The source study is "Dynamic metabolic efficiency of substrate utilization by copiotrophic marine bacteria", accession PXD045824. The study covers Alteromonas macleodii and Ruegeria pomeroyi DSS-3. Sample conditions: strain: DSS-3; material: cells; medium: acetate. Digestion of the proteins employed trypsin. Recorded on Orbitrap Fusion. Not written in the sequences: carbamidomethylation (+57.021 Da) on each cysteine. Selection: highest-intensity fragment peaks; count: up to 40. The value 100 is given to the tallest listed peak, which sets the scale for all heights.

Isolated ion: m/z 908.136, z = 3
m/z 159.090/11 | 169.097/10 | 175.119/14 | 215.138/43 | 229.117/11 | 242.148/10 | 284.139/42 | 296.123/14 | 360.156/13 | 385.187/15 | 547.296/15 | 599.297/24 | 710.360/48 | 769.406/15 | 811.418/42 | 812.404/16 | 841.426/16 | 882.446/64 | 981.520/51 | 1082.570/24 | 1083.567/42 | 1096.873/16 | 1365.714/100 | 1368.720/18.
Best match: ELPSETALIGFAGAPWTVATYMIAGR (good)
Mods: none; Share of listed intensity explained: 75%; Bond coverage: 9 of 25; Source protein: Uroporphyrinogen decarboxylase (hemE, Q5LMB5); Protein positions: 132-157; Residues whose order the peaks leave open: E1-L8, I9-A14, P15-W16, M22-G25
Labelled peaks: y1 at 175.12, y5 at 547.30, y6 at 710.36, y7 at 811.42, y8 at 882.45, y9 at 981.52, y10 at 1082.57, y12 at 1365.71, b8 at 841.43, a2 at 215.14, AP internal at 169.10, IAG internal at 242.15, PW internal at 284.14, PWT internal at 385.19, imm W at 159.09